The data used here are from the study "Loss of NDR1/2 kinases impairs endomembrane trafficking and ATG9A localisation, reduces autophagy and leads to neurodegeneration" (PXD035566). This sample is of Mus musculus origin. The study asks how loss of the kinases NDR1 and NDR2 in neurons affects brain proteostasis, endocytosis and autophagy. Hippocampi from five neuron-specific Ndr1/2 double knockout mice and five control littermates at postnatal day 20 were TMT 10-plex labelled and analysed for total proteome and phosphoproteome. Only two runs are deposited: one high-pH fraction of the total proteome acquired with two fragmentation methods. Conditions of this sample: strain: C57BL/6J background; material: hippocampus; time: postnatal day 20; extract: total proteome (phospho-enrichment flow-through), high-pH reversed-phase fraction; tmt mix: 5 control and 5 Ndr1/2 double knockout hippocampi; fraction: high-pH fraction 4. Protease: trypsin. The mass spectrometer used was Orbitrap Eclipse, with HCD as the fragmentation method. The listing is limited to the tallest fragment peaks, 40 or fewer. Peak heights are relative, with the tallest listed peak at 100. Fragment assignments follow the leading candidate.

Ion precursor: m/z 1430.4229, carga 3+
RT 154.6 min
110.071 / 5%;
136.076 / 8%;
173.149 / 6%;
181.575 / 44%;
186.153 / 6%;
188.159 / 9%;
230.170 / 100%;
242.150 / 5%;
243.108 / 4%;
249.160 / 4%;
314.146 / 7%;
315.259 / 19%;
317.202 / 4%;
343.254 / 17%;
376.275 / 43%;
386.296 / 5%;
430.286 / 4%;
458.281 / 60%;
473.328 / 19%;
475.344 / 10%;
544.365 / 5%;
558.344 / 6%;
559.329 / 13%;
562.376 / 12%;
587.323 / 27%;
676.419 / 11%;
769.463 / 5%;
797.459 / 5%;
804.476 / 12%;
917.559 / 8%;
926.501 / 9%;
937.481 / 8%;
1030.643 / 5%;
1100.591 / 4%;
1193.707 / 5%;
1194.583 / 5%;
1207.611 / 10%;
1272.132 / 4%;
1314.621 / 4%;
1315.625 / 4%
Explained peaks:
230.170: tag ion
458.281: b2
376.275: y1
587.323: b3
315.259: a1
343.254: b1
559.329: a3
804.476: y5
562.376: y3
676.419: y4
475.344: y2
1207.611: b20^2
926.501: b6
136.076: Y immonium
917.559: y6
314.146: int. QNA
242.150: int. QI
544.365: y3-18
797.459: b5
1030.643: y7
1193.707: y8
769.463: a5
1315.625: b10+i
1314.621: b10
430.286: a2
243.108: int. QN
Best hit: [TMT6plex]-IDEPLEGSEDRIITITGTQ[Deamidated]DQIQNAQYLLQNSVK[TMT6plex]
Certainty: outside chance